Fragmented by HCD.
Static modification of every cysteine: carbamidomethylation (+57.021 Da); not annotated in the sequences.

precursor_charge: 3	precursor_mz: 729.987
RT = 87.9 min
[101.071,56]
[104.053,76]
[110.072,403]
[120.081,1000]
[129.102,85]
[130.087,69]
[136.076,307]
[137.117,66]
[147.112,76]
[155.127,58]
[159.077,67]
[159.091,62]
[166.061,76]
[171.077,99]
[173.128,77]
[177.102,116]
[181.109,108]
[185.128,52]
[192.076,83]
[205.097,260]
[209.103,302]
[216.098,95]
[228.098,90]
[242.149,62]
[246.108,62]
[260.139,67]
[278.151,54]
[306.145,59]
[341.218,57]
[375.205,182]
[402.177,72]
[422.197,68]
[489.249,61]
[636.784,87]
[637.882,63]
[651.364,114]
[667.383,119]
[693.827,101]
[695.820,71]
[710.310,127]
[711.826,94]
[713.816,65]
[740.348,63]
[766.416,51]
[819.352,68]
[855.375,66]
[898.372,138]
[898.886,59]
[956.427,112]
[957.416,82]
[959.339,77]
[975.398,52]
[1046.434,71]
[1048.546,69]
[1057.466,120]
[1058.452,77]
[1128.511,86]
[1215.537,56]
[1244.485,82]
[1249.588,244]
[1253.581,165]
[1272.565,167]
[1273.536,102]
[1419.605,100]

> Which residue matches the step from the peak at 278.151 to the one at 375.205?
The two peaks differ by 97.054; this matches proline (P), residue mass 97.053.

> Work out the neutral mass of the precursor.
2186.939 Da [(m/z − 1.00728) × 3].

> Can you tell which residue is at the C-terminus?
Lysine, written K.

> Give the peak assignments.
147.112  y1
278.151  y2
375.205  y3
489.249  y4
740.348  y6
855.375  y7
956.427  y8
1057.466  y9
1128.511  y10
1215.537  y11
1272.565  y12
636.784  y12^2
1419.605  y13
710.310  y13^2
819.352  y15^2
205.097  b2
306.145  b3
129.102  y1-H2O
130.087  y1-NH3
260.139  y2-H2O
898.372  b9-H2O
177.102  a2
159.077  internal-GT
216.098  internal-GSA
228.098  internal-GTS-H2O
246.108  internal-GTS
104.053  imm(M)
110.072  imm(H)
120.081  imm(F)

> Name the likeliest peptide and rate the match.
FGTSGTSMFGSATTDNHNPMK [99%]

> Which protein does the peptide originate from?
mRNA export factor RAE1 (RAE1, P78406), residues 10 to 30.

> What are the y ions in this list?
y1, y2, y3, y4, y6, y7, y8, y9, y10, y11, y12, y13 and y15.

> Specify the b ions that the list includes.
b2 and b3.

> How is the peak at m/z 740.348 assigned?
At m/z 740.348: y6, corresponding to the last 6 residues (NHNPMK), charge 1+.